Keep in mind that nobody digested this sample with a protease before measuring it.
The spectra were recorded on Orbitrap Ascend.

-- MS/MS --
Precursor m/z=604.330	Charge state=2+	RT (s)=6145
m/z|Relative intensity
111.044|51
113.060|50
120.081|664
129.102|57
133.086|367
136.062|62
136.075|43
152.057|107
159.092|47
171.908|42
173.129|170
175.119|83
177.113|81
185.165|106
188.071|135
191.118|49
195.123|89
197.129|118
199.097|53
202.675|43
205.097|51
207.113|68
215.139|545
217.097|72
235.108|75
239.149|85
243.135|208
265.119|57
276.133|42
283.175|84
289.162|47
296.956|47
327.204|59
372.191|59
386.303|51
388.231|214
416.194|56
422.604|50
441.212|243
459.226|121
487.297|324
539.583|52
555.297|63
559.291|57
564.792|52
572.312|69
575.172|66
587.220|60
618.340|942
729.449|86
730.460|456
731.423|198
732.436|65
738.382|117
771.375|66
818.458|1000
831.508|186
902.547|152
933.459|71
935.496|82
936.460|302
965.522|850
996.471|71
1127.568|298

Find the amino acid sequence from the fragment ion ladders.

Precursor: m/z 604.330; charge: 2+; neutral mass: 1206.645 Da.

The y ions, taken from the C-terminus, build up from water plus a proton (19.018):
y1 175.119: +156.101 = R
y2 289.162: +114.043 = N
y3 388.231: +99.069 = V
y4 487.297: +99.066 = V
y5 618.340: +131.043 = M
y6 731.423: +113.083 = L/I
y7 818.458: +87.035 = S
y8 965.522: +147.064 = F
Delta (MH+ - last y): 242.13 = a mass that would fit E + L/I, or K + N

Putting the steps together: <242.13>FSLMVVNR. This is not a full sequence. Each L may be isoleucine.

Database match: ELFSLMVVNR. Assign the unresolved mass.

Gap 242.13 -> EL (242.127)
Peptide mass: 1206.643 Da (calculated).

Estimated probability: 0.99
Ion assignments: 818.458: y7, 618.340: y5, 965.522: y8, 120.081: immonium F, 215.139: a2, 487.297: y4, 388.231: y3, 243.135: b2, 731.423: y6, 459.226: b4-H2O, 175.119: y1, 235.108: int FS, 217.097: int FS-H2O, 572.312: b5-H2O, 207.113: int FS-CO, 372.191: b3-H2O, 289.162: y2